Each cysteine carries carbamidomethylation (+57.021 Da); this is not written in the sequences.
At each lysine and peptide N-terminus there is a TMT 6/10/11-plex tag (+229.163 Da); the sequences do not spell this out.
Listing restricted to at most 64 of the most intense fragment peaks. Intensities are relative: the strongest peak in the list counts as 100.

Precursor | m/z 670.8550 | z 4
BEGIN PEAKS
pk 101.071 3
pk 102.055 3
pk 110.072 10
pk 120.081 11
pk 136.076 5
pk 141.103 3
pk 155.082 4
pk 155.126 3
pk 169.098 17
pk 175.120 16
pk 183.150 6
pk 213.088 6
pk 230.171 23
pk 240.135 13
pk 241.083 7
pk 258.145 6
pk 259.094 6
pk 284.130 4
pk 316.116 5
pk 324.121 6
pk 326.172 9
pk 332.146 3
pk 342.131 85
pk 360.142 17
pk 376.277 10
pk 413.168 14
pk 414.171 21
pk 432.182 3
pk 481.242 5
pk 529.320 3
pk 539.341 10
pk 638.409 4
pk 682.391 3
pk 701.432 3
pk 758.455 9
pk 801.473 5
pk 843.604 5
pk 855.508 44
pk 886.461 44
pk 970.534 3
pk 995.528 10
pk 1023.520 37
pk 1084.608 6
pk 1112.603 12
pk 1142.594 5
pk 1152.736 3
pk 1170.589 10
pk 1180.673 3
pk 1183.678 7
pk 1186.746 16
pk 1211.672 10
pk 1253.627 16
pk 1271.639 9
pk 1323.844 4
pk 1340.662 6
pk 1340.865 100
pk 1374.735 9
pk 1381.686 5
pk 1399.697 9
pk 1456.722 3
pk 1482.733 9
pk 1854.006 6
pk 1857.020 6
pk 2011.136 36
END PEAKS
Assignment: RGEQADHFTQTPLDPGSQVLVR - 0.99
Mods: only the fixed ones
Elemental formula: C113[13C]4H187N34[15N]O37
Mass error: -0.8 ppm
Bond coverage: 11 of 21
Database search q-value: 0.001
Protein: Alanyl-tRNA editing protein Aarsd1 (AARSD1, Q9BTE6)
Protein positions: 75-96
Taxon: Homo sapiens
Peak annotations:
175.12: y1+
701.43: y6+
758.46: y7+
855.51: y8+
970.53: y9+
1180.67: y11+
886.46: b6+
1023.52: b7+
1170.59: b8+
1271.64: b9+
1399.70: b10+
682.39: b4-H2O+
1381.69: b10-H2O+
1482.73: b11-H2O+
995.53: a7+
1142.59: a8+
326.17: internal PLD
101.07: Q immonium
102.06: E immonium
110.07: H immonium
120.08: F immonium
230.17: intact tag

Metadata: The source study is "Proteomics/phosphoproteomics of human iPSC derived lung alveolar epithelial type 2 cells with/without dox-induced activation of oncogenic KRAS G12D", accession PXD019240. The biological material was derived from Homo sapiens. Sample conditions: strain: iPSC line with NKX2-1 GFP and SFTPC tdTomato reporters; material: iPSC-derived alveolar epithelial type 2 cells; genotype: doxycycline-inducible KRAS G12D in AAVS1; extract: whole proteome; tmt mix: doxycycline vs vehicle. Protease used: trypsin. The measurements were made on Q Exactive HF-X. The peak lists were processed by MaxQuant, which moves fragments of known charge to their 1+ m/z.